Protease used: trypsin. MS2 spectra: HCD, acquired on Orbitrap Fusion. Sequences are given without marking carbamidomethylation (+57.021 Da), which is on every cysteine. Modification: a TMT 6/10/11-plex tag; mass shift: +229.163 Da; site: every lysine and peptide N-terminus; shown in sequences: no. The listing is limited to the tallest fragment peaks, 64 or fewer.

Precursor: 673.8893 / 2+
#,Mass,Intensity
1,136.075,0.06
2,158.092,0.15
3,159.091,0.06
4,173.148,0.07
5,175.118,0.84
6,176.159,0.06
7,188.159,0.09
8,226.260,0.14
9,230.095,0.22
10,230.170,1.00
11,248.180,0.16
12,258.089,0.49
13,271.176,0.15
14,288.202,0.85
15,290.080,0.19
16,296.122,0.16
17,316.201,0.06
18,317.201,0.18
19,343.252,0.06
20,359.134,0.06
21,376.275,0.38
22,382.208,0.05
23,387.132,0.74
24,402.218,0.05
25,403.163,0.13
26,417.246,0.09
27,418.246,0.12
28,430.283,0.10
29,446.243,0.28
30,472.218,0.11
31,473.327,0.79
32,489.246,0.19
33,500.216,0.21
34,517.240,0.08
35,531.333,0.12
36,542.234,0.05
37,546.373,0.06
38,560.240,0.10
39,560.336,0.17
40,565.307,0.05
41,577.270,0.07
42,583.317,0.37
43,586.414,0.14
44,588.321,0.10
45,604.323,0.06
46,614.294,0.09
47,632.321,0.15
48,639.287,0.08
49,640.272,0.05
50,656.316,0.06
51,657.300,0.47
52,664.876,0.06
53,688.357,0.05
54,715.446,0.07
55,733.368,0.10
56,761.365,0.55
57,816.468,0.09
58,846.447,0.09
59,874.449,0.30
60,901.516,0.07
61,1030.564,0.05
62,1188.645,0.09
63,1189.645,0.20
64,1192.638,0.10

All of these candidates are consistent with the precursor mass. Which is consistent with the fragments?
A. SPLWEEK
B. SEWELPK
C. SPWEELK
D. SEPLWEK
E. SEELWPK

Select B (SEWELPK). Per candidate, the matched b and y ions number 3 for A, 8 for B, 3 for C, 4 for D and 6 for E.

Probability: 0.99
Marked peaks: imm(W) = 159.091, whole tag = 230.170, b1 = 317.201, y1 = 376.275, a2 = 418.246, b2 = 446.243, y2 = 473.327, y3 = 586.414, a3 = 604.323, b3 = 632.321, parent-H2O++ = 664.876, a4 = 733.368, b4 = 761.365, b5 = 874.449